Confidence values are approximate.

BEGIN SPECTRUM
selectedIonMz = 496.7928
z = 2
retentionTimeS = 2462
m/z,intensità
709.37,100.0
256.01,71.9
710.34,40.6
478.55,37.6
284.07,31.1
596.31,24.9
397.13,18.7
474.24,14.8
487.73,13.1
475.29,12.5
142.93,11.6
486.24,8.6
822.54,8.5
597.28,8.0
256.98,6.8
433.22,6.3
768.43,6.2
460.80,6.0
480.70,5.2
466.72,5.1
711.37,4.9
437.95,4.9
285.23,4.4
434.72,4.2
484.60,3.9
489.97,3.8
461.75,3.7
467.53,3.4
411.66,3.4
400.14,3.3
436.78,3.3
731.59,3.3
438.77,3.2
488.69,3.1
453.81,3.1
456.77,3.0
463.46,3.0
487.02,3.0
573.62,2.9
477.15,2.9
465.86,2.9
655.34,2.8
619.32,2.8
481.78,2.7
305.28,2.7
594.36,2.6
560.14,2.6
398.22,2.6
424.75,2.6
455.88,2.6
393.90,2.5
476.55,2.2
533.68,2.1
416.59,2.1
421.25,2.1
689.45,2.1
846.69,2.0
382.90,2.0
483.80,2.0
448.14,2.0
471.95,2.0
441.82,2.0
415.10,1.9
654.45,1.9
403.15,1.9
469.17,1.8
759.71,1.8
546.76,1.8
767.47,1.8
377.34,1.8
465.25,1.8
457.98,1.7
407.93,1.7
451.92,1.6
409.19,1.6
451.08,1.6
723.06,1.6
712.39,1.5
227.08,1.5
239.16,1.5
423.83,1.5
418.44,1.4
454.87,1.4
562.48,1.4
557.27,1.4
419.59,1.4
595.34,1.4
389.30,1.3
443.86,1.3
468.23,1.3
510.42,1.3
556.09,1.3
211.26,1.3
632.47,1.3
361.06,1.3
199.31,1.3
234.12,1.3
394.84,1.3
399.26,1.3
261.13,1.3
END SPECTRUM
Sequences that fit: {"(+57.02)-LIYIAQSK": 0.75, "(+57.02)-LIIYAQSK": 0.10}
Two adjacent residues could be the other way round.
Explained peaks, assuming the first: y6 at 709.37 | a2 at 256.01 | y6 M+1 at 710.34 | b2 at 284.07 | prec-H2O²⁺ at 487.73 | a1 at 142.93 | y7 at 822.54 | y4 at 433.22

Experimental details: Biological source: Mus musculus. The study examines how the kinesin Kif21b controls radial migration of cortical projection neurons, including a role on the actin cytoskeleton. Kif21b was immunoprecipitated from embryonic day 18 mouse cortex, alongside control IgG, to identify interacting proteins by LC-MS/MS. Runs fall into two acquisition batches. Conditions of this sample: material: brain cortex; time: embryonic day 18. The proteins were cleaved with trypsin. Run on Orbitrap Exploris 480, fragmented with CID. Fragment m/z values are accurate only to about 0.5.